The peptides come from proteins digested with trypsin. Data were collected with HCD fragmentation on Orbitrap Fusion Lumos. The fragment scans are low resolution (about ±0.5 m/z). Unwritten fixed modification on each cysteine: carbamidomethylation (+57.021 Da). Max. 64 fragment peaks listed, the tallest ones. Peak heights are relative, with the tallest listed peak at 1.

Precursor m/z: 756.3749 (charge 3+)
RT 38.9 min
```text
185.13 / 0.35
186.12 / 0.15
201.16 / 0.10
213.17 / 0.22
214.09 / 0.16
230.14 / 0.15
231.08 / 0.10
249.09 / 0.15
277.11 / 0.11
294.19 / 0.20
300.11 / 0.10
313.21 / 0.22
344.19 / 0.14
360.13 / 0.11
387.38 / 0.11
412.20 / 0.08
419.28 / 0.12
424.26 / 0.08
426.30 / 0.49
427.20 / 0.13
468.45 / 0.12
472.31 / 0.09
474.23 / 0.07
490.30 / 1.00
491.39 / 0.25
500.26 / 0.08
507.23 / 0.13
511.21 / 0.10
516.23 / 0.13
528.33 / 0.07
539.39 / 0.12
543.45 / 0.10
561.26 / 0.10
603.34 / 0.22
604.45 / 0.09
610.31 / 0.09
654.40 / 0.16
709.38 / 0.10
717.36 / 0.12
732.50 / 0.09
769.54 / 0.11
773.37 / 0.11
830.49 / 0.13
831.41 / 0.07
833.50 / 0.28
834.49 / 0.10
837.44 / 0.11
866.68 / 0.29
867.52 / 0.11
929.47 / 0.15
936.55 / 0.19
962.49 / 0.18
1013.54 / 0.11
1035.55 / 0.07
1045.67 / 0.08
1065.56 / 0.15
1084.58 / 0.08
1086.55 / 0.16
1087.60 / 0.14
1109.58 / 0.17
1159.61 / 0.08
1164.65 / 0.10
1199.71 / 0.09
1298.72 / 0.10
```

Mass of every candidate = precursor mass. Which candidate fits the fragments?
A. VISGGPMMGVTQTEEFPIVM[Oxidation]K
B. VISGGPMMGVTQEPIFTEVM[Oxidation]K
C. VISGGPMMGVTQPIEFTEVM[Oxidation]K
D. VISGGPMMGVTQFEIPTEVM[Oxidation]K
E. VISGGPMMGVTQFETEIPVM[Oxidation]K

Candidate E.

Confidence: 99%
What each peak is: 185.13 a2, 213.17 b2, 277.11 y2-17, 294.19 y2, 300.11 b3, 472.31 y4-18, 490.30 y4, 491.39 y4 13C, 511.21 b6, 516.23 b11^2, 603.34 y5, 604.45 y5 13C, 732.50 y6, 773.37 b8, 830.49 b9, 831.41 b9 13C, 833.50 y7, 834.49 y7 13C, 929.47 b10, 962.49 y8, 1084.58 y20^2, 1109.58 y9